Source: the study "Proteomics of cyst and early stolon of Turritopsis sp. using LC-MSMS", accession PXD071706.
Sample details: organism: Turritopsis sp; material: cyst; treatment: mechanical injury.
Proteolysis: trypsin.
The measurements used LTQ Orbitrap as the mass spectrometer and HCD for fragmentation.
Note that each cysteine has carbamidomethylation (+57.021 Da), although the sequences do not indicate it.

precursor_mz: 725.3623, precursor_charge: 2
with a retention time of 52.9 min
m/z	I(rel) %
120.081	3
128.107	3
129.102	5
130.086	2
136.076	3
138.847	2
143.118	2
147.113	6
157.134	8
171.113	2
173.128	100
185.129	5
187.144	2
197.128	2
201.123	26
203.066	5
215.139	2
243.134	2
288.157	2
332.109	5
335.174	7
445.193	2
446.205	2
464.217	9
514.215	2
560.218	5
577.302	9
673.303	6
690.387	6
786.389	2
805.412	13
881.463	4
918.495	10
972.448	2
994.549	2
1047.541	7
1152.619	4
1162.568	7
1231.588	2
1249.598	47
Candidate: TVSDELEVIEGMK
Est. probability: 99%
Modified residues: none | Chemical formula: C61H104N14O24S | Monoisotopic mass: 1448.7069 Da | Bond coverage: 9 of 12 | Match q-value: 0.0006
Fragment ions:
- 129.102: y1-H2O
- 130.086: y1-NH3
- 147.113: y1
- 173.128: a2
- 201.123: b2
- 203.066: int SD
- 215.139: int EL-CO
- 243.134: int EL
- 288.157: b3
- 332.109: int SDE
- 335.174: y3
- 445.193: int SDEL
- 446.205: y4-H2O
- 464.217: y4
- 514.215: b5-H2O
- 577.302: y5
- 805.412: y7
- 918.495: y8
- 1047.541: y9
- 1162.568: y10
- 1231.588: y11-H2O
- 1249.598: y11